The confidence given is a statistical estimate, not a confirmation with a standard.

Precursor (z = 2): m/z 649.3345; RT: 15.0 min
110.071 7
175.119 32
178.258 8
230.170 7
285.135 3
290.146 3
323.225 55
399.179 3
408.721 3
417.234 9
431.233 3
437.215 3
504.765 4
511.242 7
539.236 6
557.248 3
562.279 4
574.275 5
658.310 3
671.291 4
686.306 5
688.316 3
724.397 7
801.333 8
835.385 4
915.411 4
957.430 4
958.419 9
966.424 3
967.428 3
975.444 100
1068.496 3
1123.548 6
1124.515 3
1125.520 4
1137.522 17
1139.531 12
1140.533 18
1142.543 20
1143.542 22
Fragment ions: 110.071 imm H, 175.119 y1, 290.146 y2, 399.179 internal FNH, 431.233 b5++, 437.215 y3, 504.765 b6++, 557.248 y4-NH3, 562.279 b7++, 574.275 y4, 671.291 y5-NH3, 688.316 y5, 724.397 b4, 835.385 y6, 1123.548 b7
Proposed peptide: (tmtpro)-ASFNHFDR - 99%
Modified residues: a TMTpro tag on the N-terminus; Formula: C52[13C]7H85N15[15N]2O16; Theoretical neutral mass: 1296.6536 Da; Mass error: +0.7 ppm; Explained intensity: 21%; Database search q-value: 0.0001; Measured neutral mass: 1296.654 Da; Residues the ladder does not order: A1-S2

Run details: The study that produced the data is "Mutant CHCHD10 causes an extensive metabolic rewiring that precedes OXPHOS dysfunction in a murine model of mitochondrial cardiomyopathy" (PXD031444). This one is from Mus musculus. Experimental condition: material: heart. Digestion was done with trypsin. Instrument: Orbitrap Fusion Lumos, HCD.